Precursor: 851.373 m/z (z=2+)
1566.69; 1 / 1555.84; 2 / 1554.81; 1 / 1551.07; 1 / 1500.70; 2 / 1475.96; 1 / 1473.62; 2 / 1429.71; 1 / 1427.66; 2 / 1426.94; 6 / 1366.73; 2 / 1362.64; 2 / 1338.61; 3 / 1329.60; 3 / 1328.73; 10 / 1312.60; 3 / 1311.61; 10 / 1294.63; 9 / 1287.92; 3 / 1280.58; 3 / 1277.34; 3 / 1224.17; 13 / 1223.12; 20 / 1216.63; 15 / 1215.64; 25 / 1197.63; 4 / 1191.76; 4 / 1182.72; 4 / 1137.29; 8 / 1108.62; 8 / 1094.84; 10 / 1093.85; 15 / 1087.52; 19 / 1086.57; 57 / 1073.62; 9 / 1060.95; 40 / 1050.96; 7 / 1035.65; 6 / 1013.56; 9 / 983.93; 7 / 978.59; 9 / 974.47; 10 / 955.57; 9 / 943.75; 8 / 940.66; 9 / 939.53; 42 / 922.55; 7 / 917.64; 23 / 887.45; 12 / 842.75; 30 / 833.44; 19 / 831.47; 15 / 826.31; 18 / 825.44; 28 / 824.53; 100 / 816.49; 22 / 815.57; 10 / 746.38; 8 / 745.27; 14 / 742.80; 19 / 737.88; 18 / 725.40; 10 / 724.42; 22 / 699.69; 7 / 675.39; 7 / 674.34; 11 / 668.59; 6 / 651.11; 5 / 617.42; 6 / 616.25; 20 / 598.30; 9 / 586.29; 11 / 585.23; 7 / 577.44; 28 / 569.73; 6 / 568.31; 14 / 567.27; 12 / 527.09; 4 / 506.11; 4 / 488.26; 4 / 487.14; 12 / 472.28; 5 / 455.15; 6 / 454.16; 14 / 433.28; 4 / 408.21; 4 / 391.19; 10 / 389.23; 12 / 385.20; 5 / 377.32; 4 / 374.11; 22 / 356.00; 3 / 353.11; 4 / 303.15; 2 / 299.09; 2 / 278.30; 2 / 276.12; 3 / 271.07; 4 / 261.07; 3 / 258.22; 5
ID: NSD[+57.0215]LEFNTFWDEK
Confidence: 45%
Competing matches: [+57.0215]-NSDLEFNTFWDEK (confidence 40%)
The peaks do not settle the modification site.
Precursor neutral mass: 1700.731 Da
Interpreted peaks (best match): 258.22 y2-H2O | 276.12 y2 | 374.11 b3 | 391.19 y3 | 577.44 y4 | 598.30 b5-H2O | 616.25 b5 | 617.42 b5 isotope | 724.42 y5 | 725.40 y5 isotope | 825.44 y6 | 826.31 y6 isotope | 842.75 parent-H2O++ | 922.55 y7-NH3 | 939.53 y7 | 940.66 y7 isotope | 978.59 b8 | 1086.57 y8 | 1087.52 y8 isotope | 1108.62 b9-NH3 | 1197.63 y9-H2O | 1215.64 y9 | 1216.63 y9 isotope | 1294.63 b10-NH3 | 1311.61 b10 | 1312.60 b10 isotope | 1328.73 y10 | 1329.60 y10 isotope | 1500.70 y11 | 1555.84 b12

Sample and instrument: Sample origin: Saccharomyces cerevisiae. The sample: material: Snf2-GFP affinity purification; extract: GFP nanobody pull-down, in-gel trypsin digest. Proteins were cut into peptides with trypsin. The instrument in this experiment was Orbitrap Fusion. Fragment m/z values are accurate only to about 0.5.